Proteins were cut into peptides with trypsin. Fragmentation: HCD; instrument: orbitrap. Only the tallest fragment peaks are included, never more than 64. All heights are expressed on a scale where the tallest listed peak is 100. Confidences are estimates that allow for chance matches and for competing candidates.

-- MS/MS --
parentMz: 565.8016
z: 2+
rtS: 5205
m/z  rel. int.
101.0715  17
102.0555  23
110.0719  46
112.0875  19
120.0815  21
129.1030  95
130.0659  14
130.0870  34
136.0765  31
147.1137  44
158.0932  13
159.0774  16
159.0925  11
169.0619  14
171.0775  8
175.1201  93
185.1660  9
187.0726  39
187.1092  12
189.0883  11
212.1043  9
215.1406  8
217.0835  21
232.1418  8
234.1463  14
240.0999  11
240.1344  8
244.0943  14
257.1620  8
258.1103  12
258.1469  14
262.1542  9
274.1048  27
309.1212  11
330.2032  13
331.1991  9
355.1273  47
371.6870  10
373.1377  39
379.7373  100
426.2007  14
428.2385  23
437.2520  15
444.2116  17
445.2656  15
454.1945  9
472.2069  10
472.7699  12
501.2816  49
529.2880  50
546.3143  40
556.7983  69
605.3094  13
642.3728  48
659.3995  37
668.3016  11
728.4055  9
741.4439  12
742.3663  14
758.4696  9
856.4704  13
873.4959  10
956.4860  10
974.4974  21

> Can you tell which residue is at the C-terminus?
Residue: arginine (R).

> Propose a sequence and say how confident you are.
EGADVLTGGRR (prob. 99%)

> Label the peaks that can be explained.
a(1) 102.0555 | imm. R-17 112.0875 | y(1)-17 158.0932 | a(2) 159.0774 | b(2)-18 169.0619 | y(1) 175.1201 | b(2) 187.0726 | int. LT 215.1406 | b(3)-18 240.0999 | int. GAD 244.0943 | b(3) 258.1103 | y(6)(2+) 330.2032 | b(4)-18 355.1273 | b(4) 373.1377 | y(7)(2+) 379.7373 | y(4)-17 428.2385 | y(8)(2+) 437.2520 | a(5) 444.2116 | y(4) 445.2656 | b(5)-18 454.1945 | b(5) 472.2069 | y(9)(2+) 472.7699 | y(10)(2+) 501.2816 | y(5)-17 529.2880 | y(5) 546.3143 | precursor-18(2+) 556.7983 | y(6)-17 642.3728 | y(6) 659.3995 | y(7)-17 741.4439 | y(7) 758.4696 | y(8)-17 856.4704 | y(8) 873.4959 | b(10) 956.4860

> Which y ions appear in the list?
y1, y4, y5, y6, y7, y8, y9 and y10.

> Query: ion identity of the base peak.
You are looking at y(7)(2+) at m/z 379.7373, which corresponds to the last 7 residues (VLTGGRR), charge 2+.

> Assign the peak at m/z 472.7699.
Identity of m/z 472.7699: y(9)(2+) - the last 9 residues (ADVLTGGRR), charge 2+.

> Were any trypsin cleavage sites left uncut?
1, on the C-terminal side of R10.